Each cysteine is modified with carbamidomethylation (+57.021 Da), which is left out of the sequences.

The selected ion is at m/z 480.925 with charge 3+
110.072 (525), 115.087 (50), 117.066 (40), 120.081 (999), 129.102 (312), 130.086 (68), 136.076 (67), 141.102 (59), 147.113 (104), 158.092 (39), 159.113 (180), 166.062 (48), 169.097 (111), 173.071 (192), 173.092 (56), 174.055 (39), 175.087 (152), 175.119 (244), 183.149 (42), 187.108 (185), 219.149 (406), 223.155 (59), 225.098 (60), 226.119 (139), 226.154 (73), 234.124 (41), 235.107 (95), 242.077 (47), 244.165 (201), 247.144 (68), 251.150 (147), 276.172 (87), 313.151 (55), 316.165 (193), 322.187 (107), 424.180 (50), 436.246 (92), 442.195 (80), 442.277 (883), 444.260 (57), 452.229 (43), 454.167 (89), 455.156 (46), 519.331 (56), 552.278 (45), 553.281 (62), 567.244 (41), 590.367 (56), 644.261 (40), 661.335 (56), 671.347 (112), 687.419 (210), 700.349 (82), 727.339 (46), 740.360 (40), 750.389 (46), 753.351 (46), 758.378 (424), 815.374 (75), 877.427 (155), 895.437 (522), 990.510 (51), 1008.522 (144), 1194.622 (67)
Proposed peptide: VFSVLHSNDPVAR
Reliability: near certain
Alternatives: none found
Modifications: none; Explained intensity: 64%
Ions assigned:
mz,ion
120.081,immonium F
442.277,y4
110.072,immonium H
895.437,y8
758.378,y7
219.149,a2
175.119,y1
316.165,b3-H2O
187.108,int(SV)
159.113,int(SV-CO)
877.427,y8-H2O
251.150,int(LH)
1008.522,y9
671.347,y6
169.097,int(SV-H2O)
235.107,int(FS)
454.167,int(HSND)
247.144,b2
1194.622,y11
225.098,int(HS)
223.155,int(LH-CO)
990.510,y9-H2O
158.092,y1-NH3

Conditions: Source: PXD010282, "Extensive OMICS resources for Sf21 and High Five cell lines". The study covers Spodoptera frugiperda and Trichoplusia ni. Sample conditions: strain: Sf21; material: cells; extract: tryptic peptides, high pH reversed-phase prefractionated; method: MaxQuant Andromeda peak list, HCD FTMS. The digesting enzyme was trypsin. Multiply charged fragments may be listed at their singly charged m/z, since the data were charge-deconvoluted.